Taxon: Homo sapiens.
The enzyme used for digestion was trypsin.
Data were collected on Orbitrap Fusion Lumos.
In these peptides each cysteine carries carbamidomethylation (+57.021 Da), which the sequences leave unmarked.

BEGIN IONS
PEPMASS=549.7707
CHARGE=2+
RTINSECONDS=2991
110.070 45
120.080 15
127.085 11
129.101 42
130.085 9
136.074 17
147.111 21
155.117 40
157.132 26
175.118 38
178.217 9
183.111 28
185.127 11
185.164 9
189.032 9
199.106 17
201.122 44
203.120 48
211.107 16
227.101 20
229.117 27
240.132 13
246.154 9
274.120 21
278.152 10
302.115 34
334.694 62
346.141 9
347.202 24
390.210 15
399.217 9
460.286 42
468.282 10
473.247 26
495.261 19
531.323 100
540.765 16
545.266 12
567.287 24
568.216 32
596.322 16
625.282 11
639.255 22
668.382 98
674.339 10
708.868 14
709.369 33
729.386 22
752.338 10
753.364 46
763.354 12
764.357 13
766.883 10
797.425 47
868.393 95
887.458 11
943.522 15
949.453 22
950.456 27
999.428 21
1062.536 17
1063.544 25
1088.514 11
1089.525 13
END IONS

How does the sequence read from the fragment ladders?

The neutral mass of the precursor (m/z 549.7707, 2+) is 1097.527 Da.

y series (read from the C-terminus; start 19.018, water plus a proton):
y1 175.118: +156.100 = R
y2 246.154: +71.036 = A
y3 347.202: +101.048 = T
y4 460.286: +113.084 = L/I
y5 531.323: +71.037 = A
y6 668.382: +137.059 = H
y7 797.425: +129.043 = E
Delta (MH+ - last y): 301.11 = tentatively D + W, order unknown

Reading from the N-terminal end, the b series starts at a proton (1.007):
b1 189.032: +188.025 = C(+57.02) with the terminal +27.99
b2 302.115: +113.083 = L/I
b4 568.216: +266.101 = tentatively E + H, order unknown
b5 639.255: +71.039 = A
b6 752.338: +113.083 = L/I
From the last b ion to the whole peptide (MH+, less water): 328.19 = unidentified residues

Matched peptide: (fo)-CLEHALTAR. Calculated mass: 1097.529 Da. Note that the steps do not separate L from I.

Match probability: 90%
Annotation: {"110.070": "H immonium", "175.118": "y1", "189.032": "b1", "246.154": "y2", "274.120": "a2", "302.115": "b2", "334.694": "y6^2", "347.202": "y3", "390.210": "y7-H2O^2", "399.217": "y7^2", "460.286": "y4", "531.323": "y5", "540.765": "precursor-H2O^2", "568.216": "b4", "639.255": "b5", "668.382": "y6", "752.338": "b6", "797.425": "y7"}